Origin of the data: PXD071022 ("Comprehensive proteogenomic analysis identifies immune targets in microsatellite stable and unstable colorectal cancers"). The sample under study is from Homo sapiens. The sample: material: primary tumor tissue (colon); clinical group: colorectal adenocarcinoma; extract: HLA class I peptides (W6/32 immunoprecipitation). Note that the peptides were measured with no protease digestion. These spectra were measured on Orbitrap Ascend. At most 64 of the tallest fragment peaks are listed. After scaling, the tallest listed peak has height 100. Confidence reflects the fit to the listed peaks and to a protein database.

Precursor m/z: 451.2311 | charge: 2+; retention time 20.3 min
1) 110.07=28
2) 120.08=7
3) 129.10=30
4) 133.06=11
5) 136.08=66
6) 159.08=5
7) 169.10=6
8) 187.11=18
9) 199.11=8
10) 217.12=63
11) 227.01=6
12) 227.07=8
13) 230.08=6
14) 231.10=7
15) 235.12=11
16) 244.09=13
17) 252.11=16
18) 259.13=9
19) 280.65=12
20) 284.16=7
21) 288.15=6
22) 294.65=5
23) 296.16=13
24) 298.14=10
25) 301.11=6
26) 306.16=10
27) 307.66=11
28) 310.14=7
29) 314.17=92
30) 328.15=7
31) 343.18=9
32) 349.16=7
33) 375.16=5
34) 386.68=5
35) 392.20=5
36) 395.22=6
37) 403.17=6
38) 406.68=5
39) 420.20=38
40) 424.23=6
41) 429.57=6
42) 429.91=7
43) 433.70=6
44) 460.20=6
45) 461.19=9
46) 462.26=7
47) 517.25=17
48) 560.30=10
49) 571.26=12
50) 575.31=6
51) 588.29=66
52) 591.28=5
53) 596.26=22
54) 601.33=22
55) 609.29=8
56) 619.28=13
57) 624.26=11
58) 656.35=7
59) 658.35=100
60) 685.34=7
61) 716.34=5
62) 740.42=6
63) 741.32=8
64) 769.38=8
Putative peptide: APHNPAPPT
Estimated probability: 99%
Chemical formula: C40H60N12O12
Matched intensity: 46%
Bond coverage: 6 of 8
Taxon: Homo sapiens
Annotation: 217.12 y2; 314.17 y3; 169.10 b2; 306.16 b3; 420.20 b4; 517.25 b5; 259.13 b5^2; 588.29 b6; 294.65 b6^2; 685.34 b7; 343.18 b7^2; 199.11 y2-H2O; 296.16 y3-H2O; 716.34 y7-NH3; 288.15 b3-H2O; 403.17 b4-NH3; 571.26 b6-NH3; 392.20 a4; 560.30 a6; 235.12 internal-PH; 252.11 internal-HN; 349.16 internal-PHN; 110.07 immonium H